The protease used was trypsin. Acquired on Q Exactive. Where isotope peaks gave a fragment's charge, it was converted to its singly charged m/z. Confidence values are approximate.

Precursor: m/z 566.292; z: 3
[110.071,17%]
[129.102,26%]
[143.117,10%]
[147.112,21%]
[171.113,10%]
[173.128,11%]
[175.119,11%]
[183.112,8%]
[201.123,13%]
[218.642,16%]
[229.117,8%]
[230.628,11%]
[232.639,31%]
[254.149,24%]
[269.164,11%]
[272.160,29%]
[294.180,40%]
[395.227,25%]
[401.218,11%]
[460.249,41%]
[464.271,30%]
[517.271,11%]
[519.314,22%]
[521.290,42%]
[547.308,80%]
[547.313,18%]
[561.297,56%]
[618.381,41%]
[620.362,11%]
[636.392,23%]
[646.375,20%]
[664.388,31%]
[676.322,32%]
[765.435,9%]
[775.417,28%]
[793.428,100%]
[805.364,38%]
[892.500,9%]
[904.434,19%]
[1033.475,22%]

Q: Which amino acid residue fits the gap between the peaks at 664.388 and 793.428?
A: The spacing comes out at 129.040. That corresponds to glutamate (E), residue mass 129.043.

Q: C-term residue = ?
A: R (arginine).

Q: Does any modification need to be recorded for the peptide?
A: No reportable modification.

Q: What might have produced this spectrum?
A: RIGHTVEVEDTPSTR (confidence 99%)

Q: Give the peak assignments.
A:
- b7, 793.428
- b5-H2O, 547.308
- y5, 561.297
- y4, 460.249
- y7, 805.364
- y6, 676.322
- b6, 664.388
- b4^2, 232.639
- b4, 464.271
- b7-H2O, 775.417
- a6, 636.392
- y9, 1033.475
- b6-H2O, 646.375
- y8, 904.434
- Imm-H, 110.071
- int TV, 201.123
- y1, 175.119
- int TV-CO, 173.128
- y4^2, 230.628
- int IG, 171.113
- int IG-CO, 143.117
- b8, 892.500
- a7, 765.435
- int TV-H2O, 183.112
- int VE, 229.117

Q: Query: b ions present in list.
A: b4, b6, b7 and b8.